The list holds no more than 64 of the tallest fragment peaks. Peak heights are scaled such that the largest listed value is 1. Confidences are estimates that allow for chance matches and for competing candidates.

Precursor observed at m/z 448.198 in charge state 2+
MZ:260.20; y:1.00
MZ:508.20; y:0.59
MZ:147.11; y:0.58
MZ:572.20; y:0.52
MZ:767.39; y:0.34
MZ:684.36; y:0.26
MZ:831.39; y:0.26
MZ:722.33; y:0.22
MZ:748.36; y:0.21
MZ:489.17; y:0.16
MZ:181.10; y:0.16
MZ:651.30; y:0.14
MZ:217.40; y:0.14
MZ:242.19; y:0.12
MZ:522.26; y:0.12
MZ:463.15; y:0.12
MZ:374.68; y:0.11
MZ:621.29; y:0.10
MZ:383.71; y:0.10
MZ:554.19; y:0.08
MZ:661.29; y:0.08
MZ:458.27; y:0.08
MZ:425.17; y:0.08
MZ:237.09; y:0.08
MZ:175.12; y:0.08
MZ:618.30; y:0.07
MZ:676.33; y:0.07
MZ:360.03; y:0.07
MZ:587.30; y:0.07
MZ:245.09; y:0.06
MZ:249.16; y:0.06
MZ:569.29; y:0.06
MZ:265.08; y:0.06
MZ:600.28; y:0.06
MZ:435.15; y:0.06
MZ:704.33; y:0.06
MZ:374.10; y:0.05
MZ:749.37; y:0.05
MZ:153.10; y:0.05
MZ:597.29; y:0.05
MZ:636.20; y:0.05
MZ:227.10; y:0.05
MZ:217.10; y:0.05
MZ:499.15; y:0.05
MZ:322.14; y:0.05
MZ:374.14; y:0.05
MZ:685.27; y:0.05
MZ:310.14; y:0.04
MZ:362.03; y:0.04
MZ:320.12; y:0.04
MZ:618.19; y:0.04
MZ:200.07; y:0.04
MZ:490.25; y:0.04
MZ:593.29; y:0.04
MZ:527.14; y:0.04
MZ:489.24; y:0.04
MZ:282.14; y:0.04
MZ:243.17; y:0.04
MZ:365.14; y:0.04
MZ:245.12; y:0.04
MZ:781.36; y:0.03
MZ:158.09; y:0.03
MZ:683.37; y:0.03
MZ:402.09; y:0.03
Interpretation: M(+15.99)PEM(+15.99)DLK
Match confidence: 99%
Other contenders: none in contention
Backbone bonds with an ion: 5 of 6
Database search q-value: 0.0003
Protein match: Protein AHNAK2 (AHNAK2, Q8IVF2)
Location: 2576-2582
Neutral mass: 894.381 Da
Interpreted peaks: [(147.11, "y1"), (181.10, "b2-CH4SO"), (217.10, "a2"), (242.19, "y2-H2O"), (243.17, "y2-NH3"), (245.09, "b2"), (260.20, "y2"), (310.14, "b3-CH4SO"), (374.14, "b3"), (374.68, "y6^2"), (489.17, "internal PEM(+15.99)D"), (522.26, "y4"), (572.20, "b5-CH4SO"), (587.30, "y5-CH4SO"), (618.19, "b5-H2O"), (636.20, "b5"), (651.30, "y5"), (684.36, "y6-CH4SO"), (748.36, "y6")]

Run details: Sample origin: Homo sapiens. Conditions of this sample: material: cells; extract: streptavidin pull-down of biotinylated proteins. The digesting enzyme was trypsin. The mass spectrometer used for acquisition was Q Exactive HF. These are deconvoluted peaks, so an ion of higher charge, the precursor included, can appear at its 1+ m/z.